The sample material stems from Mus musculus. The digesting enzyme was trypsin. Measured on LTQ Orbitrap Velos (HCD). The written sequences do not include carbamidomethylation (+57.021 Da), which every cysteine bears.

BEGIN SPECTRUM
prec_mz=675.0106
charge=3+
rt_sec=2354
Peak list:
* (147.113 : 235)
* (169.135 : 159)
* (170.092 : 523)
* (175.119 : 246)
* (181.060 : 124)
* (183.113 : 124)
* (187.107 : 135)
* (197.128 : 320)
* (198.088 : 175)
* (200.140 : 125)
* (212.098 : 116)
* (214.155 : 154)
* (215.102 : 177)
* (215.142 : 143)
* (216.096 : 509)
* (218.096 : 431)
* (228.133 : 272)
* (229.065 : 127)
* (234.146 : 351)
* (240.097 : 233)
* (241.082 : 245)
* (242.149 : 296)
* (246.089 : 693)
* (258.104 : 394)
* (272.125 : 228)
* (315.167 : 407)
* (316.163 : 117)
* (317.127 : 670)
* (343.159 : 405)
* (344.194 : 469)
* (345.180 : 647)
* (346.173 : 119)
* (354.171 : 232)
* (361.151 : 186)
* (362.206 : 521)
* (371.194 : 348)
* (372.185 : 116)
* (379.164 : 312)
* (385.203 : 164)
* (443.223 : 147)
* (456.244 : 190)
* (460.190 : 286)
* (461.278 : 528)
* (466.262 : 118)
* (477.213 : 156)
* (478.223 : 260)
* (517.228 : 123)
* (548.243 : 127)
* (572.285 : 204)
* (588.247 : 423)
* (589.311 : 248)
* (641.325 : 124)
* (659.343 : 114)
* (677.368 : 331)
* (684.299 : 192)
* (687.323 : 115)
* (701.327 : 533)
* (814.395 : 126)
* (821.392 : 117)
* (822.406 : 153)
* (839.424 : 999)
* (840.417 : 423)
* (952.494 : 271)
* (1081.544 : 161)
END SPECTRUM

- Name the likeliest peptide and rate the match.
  {"NMAE[+14.0157]QIIQEIYSQVQSK": 0.90}

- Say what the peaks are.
  839.424 y7, 246.089 b2, 317.127 b3, 345.180 y3-NH3, 701.327 b6, 461.278 y4, 362.206 y3, 216.096 int. SQ, 344.194 y3-H2O, 218.096 a2, 588.247 b5, 315.167 int. SQV, 343.159 int. AE[+14.0157]Q, 234.146 y2, 371.194 int. IQE, 379.164 int. YSQ, 242.149 int. QI, 460.190 b4, 228.133 int. QV, 952.494 y8, 147.113 y1, 272.125 int. E[+14.0157]Q, 684.299 b6-NH3, 456.244 int. AE[+14.0157]QI, 361.151 int. YSQ-H2O, 215.102 int. AE[+14.0157], 198.088 int. SQ-H2O, 1081.544 y9, 214.155 int. QI-CO, 822.406 y7-NH3, 443.223 int. SQVQ, 187.107 int. AE[+14.0157]-CO, 229.065 b2-NH3, 200.140 int. QV-CO, 659.343 y6-NH3